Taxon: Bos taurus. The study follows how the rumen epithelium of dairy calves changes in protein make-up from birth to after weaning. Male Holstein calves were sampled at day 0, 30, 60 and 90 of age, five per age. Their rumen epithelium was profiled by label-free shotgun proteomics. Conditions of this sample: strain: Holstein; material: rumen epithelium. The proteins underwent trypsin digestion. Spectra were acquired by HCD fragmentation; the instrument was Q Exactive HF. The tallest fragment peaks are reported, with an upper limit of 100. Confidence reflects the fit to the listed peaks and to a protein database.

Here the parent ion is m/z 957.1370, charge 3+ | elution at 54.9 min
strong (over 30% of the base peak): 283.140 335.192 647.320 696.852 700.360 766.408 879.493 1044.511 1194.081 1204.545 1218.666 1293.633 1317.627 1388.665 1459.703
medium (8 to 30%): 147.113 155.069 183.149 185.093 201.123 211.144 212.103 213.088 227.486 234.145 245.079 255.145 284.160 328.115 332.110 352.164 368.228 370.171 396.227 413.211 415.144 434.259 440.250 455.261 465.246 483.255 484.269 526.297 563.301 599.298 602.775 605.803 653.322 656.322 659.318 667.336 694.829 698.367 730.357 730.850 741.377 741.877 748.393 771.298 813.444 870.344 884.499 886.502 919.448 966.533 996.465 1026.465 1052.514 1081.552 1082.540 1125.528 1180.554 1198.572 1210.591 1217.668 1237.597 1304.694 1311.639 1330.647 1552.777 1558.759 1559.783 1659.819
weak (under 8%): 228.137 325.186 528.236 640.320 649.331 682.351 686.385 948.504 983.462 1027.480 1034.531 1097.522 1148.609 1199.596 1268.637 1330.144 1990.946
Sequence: PLGGASPSVLSDETVAAIC(+57.02)C(+57.02)ALHEVTSK
Confidence: tentative
Other contenders: LPGGASPSVLSDETVAAIC(+57.02)C(+57.02)ALHEVTSK (speculative)
Observed mass: 2868.389 Da
Identified fragments for the leading candidate: 147.113: y1 +K; 234.145: y2 +S; 335.192: y3 +T; 434.259: y4 +V; 563.301: y5 +E; 700.360: y6 +H; 813.444: y7 +L; 1044.511: y9 +C(+57.02)A; 1204.545: y10 +C(+57.02); 602.775: y10²⁺; 1317.627: y11 +I; 659.318: y11²⁺; 1388.665: y12 +A; 694.829: y12²⁺; 1459.703: y13 +A; 730.357: y13²⁺; 1558.759: y14 +V; 1659.819: y15 +T; 1052.514: y19²⁺; 1194.081: y22²⁺ +PSV; 1237.597: y23²⁺ +S; 1330.144: y26²⁺ +GGA; 211.144: b2 +PL; 325.186: b4 +GG; 396.227: b5 +A; 483.255: b6 +S; 667.336: b8 +PS; 766.408: b9 +V; 879.493: b10 +L; 966.533: b11 +S; 1081.552: b12 +D; 1210.591: b13 +E; 1311.639: b14 +T; 1552.777: b17 +VAA; 682.351: y6-H2O; 1027.480: y9-NH3; 465.246: b6-H2O; 649.331: b8-H2O; 748.393: b9-H2O; 948.504: b11-H2O; 1293.633: b14-H2O; 183.149: a2; 368.228: a5; 455.261: a6; 185.093: int. SP; 201.123: int. LS; 245.079: int. DE; 284.160: int. PSV; 332.110: int. SDE; 1330.647: y26²⁺ M+1